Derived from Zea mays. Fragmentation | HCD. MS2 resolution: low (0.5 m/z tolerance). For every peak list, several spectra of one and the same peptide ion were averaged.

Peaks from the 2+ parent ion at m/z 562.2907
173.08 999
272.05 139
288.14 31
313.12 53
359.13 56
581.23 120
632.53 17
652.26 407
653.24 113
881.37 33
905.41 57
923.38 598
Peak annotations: 581.23 is y4, 652.26 is y5, 923.38 is y8, 272.05 is b3, 359.13 is b4, 905.41 is y8-H2O, 173.08 is a2, 653.24 is y5 M+1
Assignment: SLASLANEYR
Confidence in the match: secure
Mods: none; Theoretical neutral mass: 1122.5669 Da; Share of listed intensity explained: 95%; Residues whose order the peaks leave open: S1-L2, N7-R10